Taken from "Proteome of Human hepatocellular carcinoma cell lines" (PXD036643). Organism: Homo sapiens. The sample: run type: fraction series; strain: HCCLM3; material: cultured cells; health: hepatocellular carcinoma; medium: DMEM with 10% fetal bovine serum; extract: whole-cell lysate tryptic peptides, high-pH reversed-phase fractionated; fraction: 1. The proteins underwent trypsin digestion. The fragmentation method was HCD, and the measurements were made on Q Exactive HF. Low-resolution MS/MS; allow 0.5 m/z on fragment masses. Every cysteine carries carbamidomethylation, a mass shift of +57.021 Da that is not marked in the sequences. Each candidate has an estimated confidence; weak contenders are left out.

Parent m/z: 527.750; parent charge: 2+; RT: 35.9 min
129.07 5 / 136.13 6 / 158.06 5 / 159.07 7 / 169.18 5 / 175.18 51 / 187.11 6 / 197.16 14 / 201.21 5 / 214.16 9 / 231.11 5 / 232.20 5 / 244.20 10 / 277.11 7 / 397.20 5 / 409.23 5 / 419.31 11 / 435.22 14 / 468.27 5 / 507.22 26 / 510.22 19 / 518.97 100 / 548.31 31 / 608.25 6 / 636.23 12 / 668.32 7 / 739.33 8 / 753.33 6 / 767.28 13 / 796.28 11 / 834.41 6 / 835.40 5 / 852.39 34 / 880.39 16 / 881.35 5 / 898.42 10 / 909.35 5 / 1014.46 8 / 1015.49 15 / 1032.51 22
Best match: QLQDEMLR + a sodium ion in place of a proton (+21.982 Da) (site open) (probable, 90%)
Fragment ions: 158.06 = y1-NH3 | 175.18 = y1 | 214.16 = a2 | 419.31 = y3 | 507.22 = b4 | 518.97 = precursor-H2O 2+ | 548.31 = y4 | 608.25 = a5 | 636.23 = b5 | 668.32 = y5-NH3 | 739.33 = a6 | 767.28 = b6 | 796.28 = y6-NH3 | 852.39 = a7 | 880.39 = b7 | 881.35 = b7 isotope | 909.35 = y7-NH3